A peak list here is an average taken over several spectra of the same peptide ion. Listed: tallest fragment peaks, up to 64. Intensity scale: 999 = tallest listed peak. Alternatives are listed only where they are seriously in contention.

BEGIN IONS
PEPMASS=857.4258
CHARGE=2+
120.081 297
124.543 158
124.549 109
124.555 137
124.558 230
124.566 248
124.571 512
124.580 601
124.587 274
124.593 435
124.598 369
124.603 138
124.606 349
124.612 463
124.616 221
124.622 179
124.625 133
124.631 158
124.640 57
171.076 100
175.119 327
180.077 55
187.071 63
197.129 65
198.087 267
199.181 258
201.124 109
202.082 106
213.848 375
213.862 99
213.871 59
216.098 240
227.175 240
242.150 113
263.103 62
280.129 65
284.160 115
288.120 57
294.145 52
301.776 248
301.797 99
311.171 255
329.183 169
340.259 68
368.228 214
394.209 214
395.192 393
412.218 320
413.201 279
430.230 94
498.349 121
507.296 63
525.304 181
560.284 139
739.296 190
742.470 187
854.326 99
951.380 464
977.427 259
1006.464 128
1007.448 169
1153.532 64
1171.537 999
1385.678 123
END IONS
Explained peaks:
ion	m/z
y2 +NF	280.129
y9	977.427
y11 +PP	1171.537
y13 +TL	1385.678
b2 +QS	216.098
b3 +I	329.183
b4 +T	430.230
y2-NH3	263.103
y11-H2O	1153.532
b2-H2O	198.087
b3-H2O	311.171
b4-H2O	412.218
b4-NH3	413.201
b5-H2O	525.304
internal PPHLD	560.284
imm(F)	120.081
Candidates:
1) QSITLPPHLDTGSSNF | 90%
Modifications: none; Elemental formula: C75H116N20O26; Bond coverage: 6 of 15

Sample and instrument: organism=Escherichia coli. Fragmentation technique: HCD.